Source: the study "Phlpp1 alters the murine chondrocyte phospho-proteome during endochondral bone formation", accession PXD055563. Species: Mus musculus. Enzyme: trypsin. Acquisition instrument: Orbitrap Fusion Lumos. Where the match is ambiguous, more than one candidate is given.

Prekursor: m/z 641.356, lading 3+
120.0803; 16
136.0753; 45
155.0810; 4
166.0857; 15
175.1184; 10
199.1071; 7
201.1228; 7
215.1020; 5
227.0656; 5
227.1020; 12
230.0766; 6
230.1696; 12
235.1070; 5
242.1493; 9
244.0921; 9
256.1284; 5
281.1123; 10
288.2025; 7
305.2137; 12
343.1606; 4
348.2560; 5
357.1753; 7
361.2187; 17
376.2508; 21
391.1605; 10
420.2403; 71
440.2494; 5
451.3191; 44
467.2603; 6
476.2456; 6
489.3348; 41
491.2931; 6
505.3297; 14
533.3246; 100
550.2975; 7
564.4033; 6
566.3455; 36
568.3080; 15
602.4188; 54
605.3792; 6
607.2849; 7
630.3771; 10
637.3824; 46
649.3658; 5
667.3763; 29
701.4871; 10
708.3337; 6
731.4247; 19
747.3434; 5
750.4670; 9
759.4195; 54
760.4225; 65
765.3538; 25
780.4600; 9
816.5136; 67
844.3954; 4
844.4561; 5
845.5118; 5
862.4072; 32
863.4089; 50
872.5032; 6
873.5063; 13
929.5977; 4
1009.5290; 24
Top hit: TPAGLQVLNDYLADK(+304.21), 0.99
Modified residues: a TMTpro tag on K15
Molecular formula: C80[13C]7H141N19[15N]2O27
Theoretical neutral mass: 1921.0481 Da
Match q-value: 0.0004
Neutral mass: 1921.046 Da
Stretches of unproven order: T1-P2, A3-L5, N9-D10
Peak annotations: 637.3824 = y3; 136.0753 = imm Y; 451.3191 = y1; 566.3455 = y2; 667.3763 = b7; 1009.5290 = b10; 568.3080 = b6; 305.2137 = tag ion; 780.4600 = b8; 242.1493 = a3; 750.4670 = y4; 550.2975 = b6-18; 199.1071 = b2; 467.2603 = PAGLQ internal; 649.3658 = b7-18; 440.2494 = b5; 343.1606 = LND internal